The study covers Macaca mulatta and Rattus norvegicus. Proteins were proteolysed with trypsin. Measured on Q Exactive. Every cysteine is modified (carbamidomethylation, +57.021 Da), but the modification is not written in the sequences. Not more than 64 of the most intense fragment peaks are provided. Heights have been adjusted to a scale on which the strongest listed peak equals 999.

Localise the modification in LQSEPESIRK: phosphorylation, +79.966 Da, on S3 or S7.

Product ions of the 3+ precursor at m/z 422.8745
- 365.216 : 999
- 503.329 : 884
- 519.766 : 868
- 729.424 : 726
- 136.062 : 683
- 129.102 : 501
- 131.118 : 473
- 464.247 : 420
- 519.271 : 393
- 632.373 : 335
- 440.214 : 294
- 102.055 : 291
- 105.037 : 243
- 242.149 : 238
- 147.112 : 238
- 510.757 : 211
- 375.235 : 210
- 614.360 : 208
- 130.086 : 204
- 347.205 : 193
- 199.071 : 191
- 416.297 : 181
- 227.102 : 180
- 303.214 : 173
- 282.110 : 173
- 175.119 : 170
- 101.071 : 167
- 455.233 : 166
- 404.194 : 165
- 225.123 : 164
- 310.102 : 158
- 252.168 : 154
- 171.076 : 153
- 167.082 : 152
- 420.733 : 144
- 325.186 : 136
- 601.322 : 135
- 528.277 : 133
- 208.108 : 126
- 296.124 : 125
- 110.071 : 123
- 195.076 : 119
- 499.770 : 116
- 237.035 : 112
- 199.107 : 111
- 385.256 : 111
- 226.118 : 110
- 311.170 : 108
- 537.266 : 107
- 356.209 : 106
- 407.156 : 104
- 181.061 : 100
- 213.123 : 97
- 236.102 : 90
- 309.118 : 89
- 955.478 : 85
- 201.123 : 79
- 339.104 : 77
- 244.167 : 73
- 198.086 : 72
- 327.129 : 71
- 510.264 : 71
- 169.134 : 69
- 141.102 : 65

The site turns out to be S3: LQS[Phospho]EPESIRK. Looking at y6^2+ at 365.216, y4 at 503.329 and y6 at 729.424, the match is with S3, not with S7.

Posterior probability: 0.99
Fragment annotation: y6^2+ = 365.216; y4 = 503.329; y6 = 729.424; y1-H2O = 129.102; y8-H3PO4^2+ = 464.247; y5 = 632.373; b4-H3PO4 = 440.214; Imm-E = 102.055; b2 = 242.149; y1 = 147.112; y5-H2O = 614.360; y1-NH3 = 130.086; y3 = 416.297; int. EP = 227.102; y2 = 303.214; Imm-Q = 101.071; b2-NH3 = 225.123; y4^2+ = 252.168; y7-H2O^2+ = 420.733; y9-H3PO4^2+ = 528.277; int. EP-CO = 199.107; b3-H3PO4 = 311.170; b5-H3PO4 = 537.266; y6-H2O^2+ = 356.209; int. SI = 201.123